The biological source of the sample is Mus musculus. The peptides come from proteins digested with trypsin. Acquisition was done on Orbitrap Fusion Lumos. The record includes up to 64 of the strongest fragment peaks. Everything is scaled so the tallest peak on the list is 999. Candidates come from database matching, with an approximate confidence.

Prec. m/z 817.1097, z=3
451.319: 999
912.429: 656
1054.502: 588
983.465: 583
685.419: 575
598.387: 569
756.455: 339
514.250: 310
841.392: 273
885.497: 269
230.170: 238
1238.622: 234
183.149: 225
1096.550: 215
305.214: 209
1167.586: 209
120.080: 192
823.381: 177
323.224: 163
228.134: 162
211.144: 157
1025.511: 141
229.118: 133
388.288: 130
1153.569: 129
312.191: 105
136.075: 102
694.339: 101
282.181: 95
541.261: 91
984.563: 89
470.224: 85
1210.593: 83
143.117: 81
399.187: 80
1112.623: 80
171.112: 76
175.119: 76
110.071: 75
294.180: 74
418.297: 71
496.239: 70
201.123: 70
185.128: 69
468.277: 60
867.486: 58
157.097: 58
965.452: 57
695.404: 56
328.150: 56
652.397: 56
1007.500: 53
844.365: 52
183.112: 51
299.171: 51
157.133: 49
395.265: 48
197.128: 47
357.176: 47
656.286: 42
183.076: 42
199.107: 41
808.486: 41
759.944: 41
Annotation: {"y1": 451.319, "y2": 598.387, "y3": 685.419, "y4": 756.455, "y5": 885.497, "y6": 984.563, "y8": 1112.623, "b2": 185.128, "b3": 282.181, "b4": 395.265, "b10": 1025.511, "b11": 1096.550, "b12": 1167.586, "b13": 1238.622, "y5-H2O": 867.486, "b10-H2O": 1007.500, "a2": 157.133, "internal AV-CO": 143.117, "internal VG": 157.097, "internal AV": 171.112, "internal PI-CO": 183.149, "internal PT": 199.107, "internal VE-CO": 201.123, "internal PI": 211.144, "internal AVG": 228.134, "internal VE": 229.118, "internal PIT-H2O": 294.180, "internal AAVG": 299.171, "internal PIT": 312.191, "internal PTE": 328.150, "internal GAVE": 357.176, "internal PTEA": 399.187, "internal PTEAA": 470.224, "internal PITSD": 514.250, "internal PTEAAA": 541.261, "immonium F": 120.080, "intact tag": 305.214}
What it could be:
1) LAPITSDPTEAAAVGAVEASFK(tmtpro): near certain, 99%
Precursor mass error: +0.0 ppm; Explained intensity: 61%; Bonds covered: 14 of 21; Protein match: Pyruvate kinase PKM (Pkm, P52480); Precursor neutral mass: 2448.307 Da; Order not fixed by the main ion series: L1-A2, T5-E10, G15-A16